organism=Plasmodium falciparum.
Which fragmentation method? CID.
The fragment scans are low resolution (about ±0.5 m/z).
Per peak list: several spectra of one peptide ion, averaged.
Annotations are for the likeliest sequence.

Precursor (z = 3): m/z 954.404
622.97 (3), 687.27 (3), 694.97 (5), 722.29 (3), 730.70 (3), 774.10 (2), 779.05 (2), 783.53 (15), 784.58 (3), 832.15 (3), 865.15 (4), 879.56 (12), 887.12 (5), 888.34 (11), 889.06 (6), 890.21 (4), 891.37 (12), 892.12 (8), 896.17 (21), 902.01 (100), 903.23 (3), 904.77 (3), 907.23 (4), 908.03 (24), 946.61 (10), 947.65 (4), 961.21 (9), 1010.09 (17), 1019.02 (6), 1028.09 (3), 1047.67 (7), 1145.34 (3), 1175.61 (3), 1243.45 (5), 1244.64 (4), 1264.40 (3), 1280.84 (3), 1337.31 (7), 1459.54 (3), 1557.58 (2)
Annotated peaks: 694.97: b12-H3PO4^2, 774.10: b14-H3PO4^2, 887.12: b15^2, 888.34: b16-H3PO4^2, 1010.09: b17-H2O^2, 1145.34: b9-H3PO4, 1243.45: b9, 1244.64: b9+i, 1280.84: b23^2, 1337.31: b24^2, 1459.54: b13-H3PO4, 1557.58: b13
Suggested sequence: (+42.01)-S(+79.97)DHEM(+15.99)YDNIDAGASQTYPVQAGAIK(+42.01) (75%); alternatively (+42.01)-SDHEM(+15.99)YDNIDAGAS(+79.97)QTYPVQAGAIK(+42.01) (5%)
Same sequence; the site is what is uncertain.